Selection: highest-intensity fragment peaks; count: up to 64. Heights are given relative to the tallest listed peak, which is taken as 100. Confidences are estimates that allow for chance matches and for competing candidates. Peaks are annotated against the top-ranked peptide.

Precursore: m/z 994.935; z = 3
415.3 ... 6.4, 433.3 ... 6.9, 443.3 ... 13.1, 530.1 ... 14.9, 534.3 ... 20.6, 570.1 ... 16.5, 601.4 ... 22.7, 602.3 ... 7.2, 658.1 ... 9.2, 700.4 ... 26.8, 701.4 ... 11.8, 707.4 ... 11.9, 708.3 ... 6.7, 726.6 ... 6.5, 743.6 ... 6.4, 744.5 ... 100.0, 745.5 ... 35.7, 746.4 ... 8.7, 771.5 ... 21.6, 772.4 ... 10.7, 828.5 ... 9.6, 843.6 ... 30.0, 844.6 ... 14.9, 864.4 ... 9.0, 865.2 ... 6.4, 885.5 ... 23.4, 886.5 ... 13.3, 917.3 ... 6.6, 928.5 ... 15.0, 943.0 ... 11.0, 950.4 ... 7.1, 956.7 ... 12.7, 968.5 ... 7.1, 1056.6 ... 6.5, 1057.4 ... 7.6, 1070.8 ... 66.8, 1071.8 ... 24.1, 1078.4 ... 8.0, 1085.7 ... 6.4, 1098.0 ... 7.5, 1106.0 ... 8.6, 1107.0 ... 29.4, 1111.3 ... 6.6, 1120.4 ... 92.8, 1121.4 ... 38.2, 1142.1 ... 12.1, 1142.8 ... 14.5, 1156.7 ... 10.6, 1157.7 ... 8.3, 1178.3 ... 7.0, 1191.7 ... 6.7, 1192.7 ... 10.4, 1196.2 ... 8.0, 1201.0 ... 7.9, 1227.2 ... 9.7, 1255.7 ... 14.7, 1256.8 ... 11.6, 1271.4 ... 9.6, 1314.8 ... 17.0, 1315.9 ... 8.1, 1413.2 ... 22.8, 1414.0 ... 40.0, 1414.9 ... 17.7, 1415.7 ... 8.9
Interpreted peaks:
y2	433.3
y3	534.3
y5	744.5
y6	843.6
y8	1314.8
y8^2	658.1
y9	1414.0
y9^2	707.4
y13^2	864.4
y18^2	1078.4
y19^2	1107.0
y20^2	1142.1
y21^2	1191.7
y22^2	1227.2
b3	443.3
b5	601.4
b7	771.5
b8	828.5
b9	885.5
b11	1085.7
b12	1156.7
b13	1255.7
b20^2	1070.8
b21^2	1120.4
y5-H2O	726.6
b21-H2O^2	1111.3
b6 or b15^2	700.4
b5 iso1	602.3
y5 iso1	745.5
b7 iso1	772.4
y6 iso1	844.6
b9 iso1	886.5
b12 iso1	1157.7
b13 iso1	1256.8
y8 iso1	1315.9
y9 iso1	1414.9
Candidate: [TMT6plex]-GGVSAVAGGVTAVGSAVVNK[TMT6plex]VPLTGK[TMT6plex]
Est. probability: 99%
Other possibilities: none close
Modifications: a TMT 6/10/11-plex tag on the N-terminus, a TMT 6/10/11-plex tag on K20 and a TMT 6/10/11-plex tag on K26; Intensity explained: 70%; Bonds covered: 16 of 25; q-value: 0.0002; Protein: Transmembrane protein 263 (TMEM263, Q8WUH6); Residues: 85-110; Protein's organism: Homo sapiens; Order not fixed by the main ion series: G1-V3, V10-T11, G14-V17, N19-K20, P22-L23, G25-K26

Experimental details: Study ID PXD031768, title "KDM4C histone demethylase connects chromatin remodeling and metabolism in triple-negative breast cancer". Origin (species): Homo sapiens. Conditions of this sample: extract: KDM4C chromatin immunoprecipitation (RIME). Proteins were subjected to digestion with trypsin. Peptides were fragmented with CID and the spectra were recorded on LTQ Orbitrap Velos. Fragment tolerance: 0.5 m/z.